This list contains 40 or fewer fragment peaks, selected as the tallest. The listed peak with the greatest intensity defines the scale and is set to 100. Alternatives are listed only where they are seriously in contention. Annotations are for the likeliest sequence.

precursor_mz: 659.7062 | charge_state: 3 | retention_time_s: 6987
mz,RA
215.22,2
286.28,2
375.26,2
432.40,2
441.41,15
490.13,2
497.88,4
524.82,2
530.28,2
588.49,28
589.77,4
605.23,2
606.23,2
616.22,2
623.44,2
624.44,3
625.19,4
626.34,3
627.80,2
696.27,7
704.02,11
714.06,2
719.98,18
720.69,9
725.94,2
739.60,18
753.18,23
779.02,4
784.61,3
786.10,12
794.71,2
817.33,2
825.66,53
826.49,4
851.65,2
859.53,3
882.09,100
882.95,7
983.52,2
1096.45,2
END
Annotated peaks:
* 784.61 = y7
* 441.41 = y8++
* 497.88 = y9++
* 589.77 = y11++
* 704.02 = y13++
* 739.60 = y14++
* 825.66 = y15++
* 882.09 = y16++
* 215.22 = b2
* 983.52 = b9
* 588.49 = b11-H2O++ or y16+++
Candidate: TLID[Carbamidomethyl]ALDAILPPARPTDK
ID confidence: good
Alternative assignments: nothing close
PTMs: carbamidomethylation on D4
Intensity explained: 65%
Cleavages seen: 8 of 17
Taxon: Drosophila melanogaster

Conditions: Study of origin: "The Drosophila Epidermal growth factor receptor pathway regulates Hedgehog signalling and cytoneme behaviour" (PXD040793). Organism of origin: Drosophila melanogaster. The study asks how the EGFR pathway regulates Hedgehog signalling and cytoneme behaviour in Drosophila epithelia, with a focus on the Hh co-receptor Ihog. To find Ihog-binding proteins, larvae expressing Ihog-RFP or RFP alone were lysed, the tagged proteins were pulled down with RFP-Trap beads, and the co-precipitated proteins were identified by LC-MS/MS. The sample: material: whole larvae; genotype: act-Gal4, Gal80ts > UAS-Ihog-RFP; treatment: RFP-Trap pull-down of Ihog-RFP; time: 18 h transgene expression; extract: RFP-Trap immunoprecipitate. Protein cleavage by trypsin. Acquired on LTQ Orbitrap Velos with CID. The fragment scans are low resolution (about ±0.5 m/z).